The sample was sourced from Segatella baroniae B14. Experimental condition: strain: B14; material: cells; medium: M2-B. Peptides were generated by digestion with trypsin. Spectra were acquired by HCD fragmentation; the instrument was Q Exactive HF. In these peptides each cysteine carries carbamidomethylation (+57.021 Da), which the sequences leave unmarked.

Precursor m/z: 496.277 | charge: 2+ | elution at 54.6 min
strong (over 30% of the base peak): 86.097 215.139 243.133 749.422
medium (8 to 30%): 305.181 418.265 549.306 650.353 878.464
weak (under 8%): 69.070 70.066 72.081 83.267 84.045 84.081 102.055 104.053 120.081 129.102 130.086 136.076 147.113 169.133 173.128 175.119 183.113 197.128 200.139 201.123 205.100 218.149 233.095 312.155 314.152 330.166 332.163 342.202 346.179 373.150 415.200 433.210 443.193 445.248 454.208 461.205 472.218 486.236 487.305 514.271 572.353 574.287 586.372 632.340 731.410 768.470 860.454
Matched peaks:
86.097,Imm-L/I
215.139,a2
243.133,b2
749.422,y7
650.353,y6
305.181,y3
878.464,y8
418.265,y4
549.306,y5
314.152,internal VTM-H2O
72.081,Imm-V
201.123,y2-NH3
102.055,Imm-E
147.113,y1
218.149,y2
129.102,y1-H2O
233.095,internal TM
332.163,internal VTM
860.454,y8-H2O
104.053,Imm-M
312.155,internal EVT-H2O
731.410,y7-H2O
84.081,Imm-K-NH3
346.179,internal TML
330.166,internal EVT
130.086,y1-NH3
205.100,internal TM-CO
461.205,internal EVTM
84.045,Imm-E-H2O
445.248,internal VTML
433.210,internal TMLS
342.202,b3
632.340,y6-H2O
200.139,y2-H2O
574.287,b5
Rank 1: IEVTMLSAK, probability 99%
Molecular formula: C43H78N10O14S
Calculated mass: 990.5420 Da
Bond coverage: 8 of 8
Taxon: Segatella baroniae